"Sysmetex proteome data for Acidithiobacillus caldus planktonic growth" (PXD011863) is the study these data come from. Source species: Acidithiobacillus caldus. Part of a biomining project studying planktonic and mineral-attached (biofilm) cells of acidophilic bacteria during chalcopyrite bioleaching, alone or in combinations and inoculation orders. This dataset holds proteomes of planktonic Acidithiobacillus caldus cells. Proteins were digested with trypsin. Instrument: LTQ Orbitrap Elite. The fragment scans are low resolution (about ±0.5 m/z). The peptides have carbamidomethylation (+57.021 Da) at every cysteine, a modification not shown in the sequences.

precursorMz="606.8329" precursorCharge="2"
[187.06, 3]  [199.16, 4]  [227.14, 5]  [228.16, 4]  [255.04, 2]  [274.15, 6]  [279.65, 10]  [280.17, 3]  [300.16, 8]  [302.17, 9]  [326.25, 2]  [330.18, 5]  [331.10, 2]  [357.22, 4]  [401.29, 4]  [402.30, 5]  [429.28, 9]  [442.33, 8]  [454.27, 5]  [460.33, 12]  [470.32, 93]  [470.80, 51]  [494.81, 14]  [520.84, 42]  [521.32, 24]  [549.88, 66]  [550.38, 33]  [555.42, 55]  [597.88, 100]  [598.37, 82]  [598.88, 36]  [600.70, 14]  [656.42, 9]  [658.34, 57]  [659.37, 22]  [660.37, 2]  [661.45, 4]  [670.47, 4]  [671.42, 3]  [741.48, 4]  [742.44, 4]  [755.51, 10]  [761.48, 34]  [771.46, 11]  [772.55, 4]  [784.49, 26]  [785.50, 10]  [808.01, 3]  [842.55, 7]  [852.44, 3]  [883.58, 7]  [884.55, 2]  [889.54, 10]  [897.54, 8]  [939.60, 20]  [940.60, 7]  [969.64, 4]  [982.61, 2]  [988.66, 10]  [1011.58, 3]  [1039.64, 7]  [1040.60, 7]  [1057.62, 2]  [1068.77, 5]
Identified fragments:
y6: 658.34
y8: 842.55
y9: 939.60
y9^2+: 470.32
y10: 1040.60
y10^2+: 520.84
b3: 274.15
b6: 555.42
b8: 741.48
y4-H2O: 454.27
a7: 656.42
precursor-H2O^2+: 597.88
y6 M+1: 659.37
y9 M+1: 940.60
Peptide candidates:
1) TATPPSEGILAR	0.90
PTMs: none
Mass error: +0.2 ppm
Intensity explained: 42%
Protein: Ribonuclease E (rne, A0A1E7YPE7)
Taxon: Acidithiobacillus caldus